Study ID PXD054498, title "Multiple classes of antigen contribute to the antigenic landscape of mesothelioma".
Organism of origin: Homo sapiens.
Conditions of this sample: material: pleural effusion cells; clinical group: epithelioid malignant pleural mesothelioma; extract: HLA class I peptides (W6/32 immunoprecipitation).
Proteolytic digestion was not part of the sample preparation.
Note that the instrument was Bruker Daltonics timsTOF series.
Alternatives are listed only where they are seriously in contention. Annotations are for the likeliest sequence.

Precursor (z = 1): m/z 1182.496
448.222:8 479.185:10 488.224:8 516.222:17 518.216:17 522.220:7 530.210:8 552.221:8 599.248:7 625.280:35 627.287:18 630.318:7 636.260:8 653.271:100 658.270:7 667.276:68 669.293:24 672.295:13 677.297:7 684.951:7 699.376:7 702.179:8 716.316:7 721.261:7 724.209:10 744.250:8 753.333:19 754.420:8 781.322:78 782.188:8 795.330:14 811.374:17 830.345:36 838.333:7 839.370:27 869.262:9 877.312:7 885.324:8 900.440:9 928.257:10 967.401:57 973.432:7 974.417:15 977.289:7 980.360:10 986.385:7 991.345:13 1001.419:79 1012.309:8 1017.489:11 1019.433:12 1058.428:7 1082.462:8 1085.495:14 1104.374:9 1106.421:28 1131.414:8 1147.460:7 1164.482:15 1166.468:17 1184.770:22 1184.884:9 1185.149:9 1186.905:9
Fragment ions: y4 at 530.21, y5 +H at 667.28, y6 +Y at 830.35, y7 +H at 967.40, b4 at 516.22, b5 +H at 653.27, b6 +Q at 781.32, b7 +G at 838.33, b8 +Y at 1001.42, b5-NH3 at 636.26, a4 at 488.22, a5 at 625.28, a6 at 753.33, parent-H2O at 1164.48
First choice: SQHYHQGYY, 99%
Chemical formula: C54H67N15O16; Calculated monoisotopic mass: 1181.4890 Da; Explained intensity: 50%; Backbone bonds with an ion: 7 of 8; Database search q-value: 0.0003; Observed mass: 1181.489 Da; Order not shown by the fragments: S1-Q2